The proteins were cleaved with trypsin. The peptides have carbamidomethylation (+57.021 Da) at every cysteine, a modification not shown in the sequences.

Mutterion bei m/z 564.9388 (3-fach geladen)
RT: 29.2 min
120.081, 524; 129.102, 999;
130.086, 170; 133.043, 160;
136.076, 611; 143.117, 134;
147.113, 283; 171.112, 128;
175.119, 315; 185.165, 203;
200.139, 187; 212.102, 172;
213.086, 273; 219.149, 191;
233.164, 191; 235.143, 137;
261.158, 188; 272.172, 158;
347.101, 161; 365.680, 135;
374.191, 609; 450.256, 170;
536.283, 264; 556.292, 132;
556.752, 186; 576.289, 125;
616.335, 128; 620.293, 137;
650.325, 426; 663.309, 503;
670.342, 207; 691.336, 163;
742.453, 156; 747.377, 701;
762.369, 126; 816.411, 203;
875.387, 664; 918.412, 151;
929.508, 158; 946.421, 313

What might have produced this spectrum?
TREFEPDAPNYTPR (99%)

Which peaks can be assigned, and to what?
imm F 120.081 | imm Y 136.076 | y1 175.119 | internal-PN 212.102 | internal-PD 213.086 | y2 272.172 | y6-NH3^2 365.680 | y6^2 374.191 | y4 536.283 | y5 650.325 | b5 663.309 | y6 747.377 | b7 875.387 | b8 946.421

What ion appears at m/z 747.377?
The ion y6 accounts for m/z 747.377: the last 6 residues (PNYTPR), charge 1+.

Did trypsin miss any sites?
1 in total, after R2.

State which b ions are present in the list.
b5, b7 and b8.